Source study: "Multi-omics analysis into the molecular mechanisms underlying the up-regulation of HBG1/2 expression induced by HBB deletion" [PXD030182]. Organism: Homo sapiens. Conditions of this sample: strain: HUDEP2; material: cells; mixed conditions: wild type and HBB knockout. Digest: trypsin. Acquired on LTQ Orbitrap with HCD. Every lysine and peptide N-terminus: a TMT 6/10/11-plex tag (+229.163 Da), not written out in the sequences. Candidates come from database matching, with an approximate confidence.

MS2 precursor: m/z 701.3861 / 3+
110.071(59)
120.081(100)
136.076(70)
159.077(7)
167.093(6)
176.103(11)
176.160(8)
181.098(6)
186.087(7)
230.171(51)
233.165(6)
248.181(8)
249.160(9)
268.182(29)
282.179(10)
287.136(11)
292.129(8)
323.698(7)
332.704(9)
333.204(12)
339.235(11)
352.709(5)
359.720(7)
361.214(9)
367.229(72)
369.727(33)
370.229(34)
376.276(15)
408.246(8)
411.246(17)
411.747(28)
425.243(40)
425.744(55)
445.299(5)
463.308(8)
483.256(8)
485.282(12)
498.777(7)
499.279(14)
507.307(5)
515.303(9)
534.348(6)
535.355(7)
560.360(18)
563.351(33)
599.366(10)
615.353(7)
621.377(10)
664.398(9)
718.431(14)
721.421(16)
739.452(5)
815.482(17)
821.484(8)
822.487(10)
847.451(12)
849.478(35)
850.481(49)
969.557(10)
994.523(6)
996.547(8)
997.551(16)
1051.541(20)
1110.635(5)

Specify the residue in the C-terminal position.
Lysine (K)

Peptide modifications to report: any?
None to report.

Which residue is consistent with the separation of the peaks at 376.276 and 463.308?
Taking the difference yields 87.032, in agreement with serine (S), residue mass 87.032.

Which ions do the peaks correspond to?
[(120.08, "Imm-F"), (110.07, "Imm-H"), (230.17, "intact tag"), (1051.54, "b8"), (815.48, "y6"), (376.28, "y1"), (718.43, "y5"), (847.45, "b6"), (621.38, "y4"), (408.25, "y6²⁺"), (463.31, "y2"), (359.72, "y5²⁺"), (994.52, "b7"), (534.35, "y3"), (445.30, "y2-H2O")]

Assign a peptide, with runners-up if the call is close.
  VQGADFFGHVPPSASK | 99%